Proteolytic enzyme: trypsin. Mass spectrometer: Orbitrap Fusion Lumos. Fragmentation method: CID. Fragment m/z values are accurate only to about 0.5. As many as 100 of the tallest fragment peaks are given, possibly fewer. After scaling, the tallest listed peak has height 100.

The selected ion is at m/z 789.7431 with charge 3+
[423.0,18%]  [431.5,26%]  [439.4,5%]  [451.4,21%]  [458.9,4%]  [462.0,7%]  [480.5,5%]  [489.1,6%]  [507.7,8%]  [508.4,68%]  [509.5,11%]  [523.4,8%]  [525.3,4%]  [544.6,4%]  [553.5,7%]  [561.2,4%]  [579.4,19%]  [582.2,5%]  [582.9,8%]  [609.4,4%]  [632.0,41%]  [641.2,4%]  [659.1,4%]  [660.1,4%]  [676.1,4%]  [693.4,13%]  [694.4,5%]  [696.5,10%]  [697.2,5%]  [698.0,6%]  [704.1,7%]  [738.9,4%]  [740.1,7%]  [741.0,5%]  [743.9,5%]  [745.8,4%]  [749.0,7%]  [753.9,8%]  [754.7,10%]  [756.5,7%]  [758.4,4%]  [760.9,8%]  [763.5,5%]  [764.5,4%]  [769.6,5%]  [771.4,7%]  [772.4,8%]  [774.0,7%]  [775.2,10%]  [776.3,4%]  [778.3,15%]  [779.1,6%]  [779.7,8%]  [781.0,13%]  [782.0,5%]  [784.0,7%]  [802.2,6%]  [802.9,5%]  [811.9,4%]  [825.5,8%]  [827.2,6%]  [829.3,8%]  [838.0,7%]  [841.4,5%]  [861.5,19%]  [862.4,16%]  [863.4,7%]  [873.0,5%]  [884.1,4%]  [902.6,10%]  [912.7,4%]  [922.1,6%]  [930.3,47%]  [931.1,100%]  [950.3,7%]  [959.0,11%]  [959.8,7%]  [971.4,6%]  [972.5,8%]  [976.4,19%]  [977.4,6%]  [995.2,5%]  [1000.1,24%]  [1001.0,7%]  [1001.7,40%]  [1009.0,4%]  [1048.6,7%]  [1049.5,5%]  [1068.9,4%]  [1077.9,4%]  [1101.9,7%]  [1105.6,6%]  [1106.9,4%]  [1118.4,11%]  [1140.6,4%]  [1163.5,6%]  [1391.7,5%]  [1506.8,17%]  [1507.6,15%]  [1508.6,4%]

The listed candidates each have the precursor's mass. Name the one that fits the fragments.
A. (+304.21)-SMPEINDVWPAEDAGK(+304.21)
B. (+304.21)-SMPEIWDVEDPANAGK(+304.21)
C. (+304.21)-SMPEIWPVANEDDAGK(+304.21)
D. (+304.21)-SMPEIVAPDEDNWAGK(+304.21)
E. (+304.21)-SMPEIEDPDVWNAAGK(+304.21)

B fits best. A count of matched b and y ions gives 11 for A, 20 for B, 10 for C, 8 for D and 13 for E.

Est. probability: 0.99
Explained peaks:
451.4	y1
508.4	y2
579.4	y3
693.4	y4
861.5	y6
431.5	y6^2
976.4	y7
1105.6	y8
553.5	y8^2
523.4	b2
1048.6	b6
632.0	b8^2
1391.7	b9
696.5	b9^2
1506.8	b10
930.3	b14^2
959.0	b15^2
509.5	y2 M+1
694.4	y4 M+1
977.4	y7 M+1
1049.5	b6 M+1
1507.6	b10 M+1